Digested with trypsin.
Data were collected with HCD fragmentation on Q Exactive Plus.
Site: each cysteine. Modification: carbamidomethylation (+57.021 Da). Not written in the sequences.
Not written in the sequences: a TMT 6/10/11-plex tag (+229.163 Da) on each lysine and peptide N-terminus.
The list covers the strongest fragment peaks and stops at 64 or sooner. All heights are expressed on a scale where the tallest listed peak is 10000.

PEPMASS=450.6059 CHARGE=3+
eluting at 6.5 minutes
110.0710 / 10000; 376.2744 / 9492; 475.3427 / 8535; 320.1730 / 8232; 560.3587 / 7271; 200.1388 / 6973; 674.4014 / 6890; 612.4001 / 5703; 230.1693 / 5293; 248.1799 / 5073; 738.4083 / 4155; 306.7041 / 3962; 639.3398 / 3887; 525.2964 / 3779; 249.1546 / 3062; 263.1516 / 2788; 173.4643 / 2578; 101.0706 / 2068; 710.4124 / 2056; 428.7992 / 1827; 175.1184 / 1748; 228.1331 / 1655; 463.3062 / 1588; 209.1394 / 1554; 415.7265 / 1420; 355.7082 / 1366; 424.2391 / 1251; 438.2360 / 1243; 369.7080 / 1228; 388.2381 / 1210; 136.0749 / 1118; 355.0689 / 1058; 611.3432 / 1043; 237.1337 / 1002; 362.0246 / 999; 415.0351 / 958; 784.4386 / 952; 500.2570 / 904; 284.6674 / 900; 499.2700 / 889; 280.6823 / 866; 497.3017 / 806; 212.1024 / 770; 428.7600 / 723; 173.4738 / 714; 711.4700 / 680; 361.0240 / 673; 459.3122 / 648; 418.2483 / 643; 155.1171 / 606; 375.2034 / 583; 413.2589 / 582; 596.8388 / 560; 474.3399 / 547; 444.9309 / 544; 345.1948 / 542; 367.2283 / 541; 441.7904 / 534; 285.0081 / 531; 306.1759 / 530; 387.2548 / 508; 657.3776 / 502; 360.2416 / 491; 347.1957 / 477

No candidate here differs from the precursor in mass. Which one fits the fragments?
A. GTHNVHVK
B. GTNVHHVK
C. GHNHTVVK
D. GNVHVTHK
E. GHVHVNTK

Option A, GTHNVHVK. Ion types: b and y; matched: 14 for A, 8 for B, 3 for C, 1 for D and 1 for E.

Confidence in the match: secure, 99%
Explained peaks: 376.27 (y1); 475.34 (y2); 612.40 (y3); 306.70 (y3^2); 711.47 (y4); 413.26 (y5^2); 388.24 (b2); 525.30 (b3); 263.15 (b3^2); 639.34 (b4); 320.17 (b4^2); 738.41 (b5); 369.71 (b5^2); 438.24 (b6^2); 360.24 (a2); 497.30 (a3); 611.34 (a4); 710.41 (a5); 444.93 (precursor-NH3^3); 209.14 (VH-CO internal); 237.13 (VH internal); 110.07 (H immonium); 230.17 (tag ion)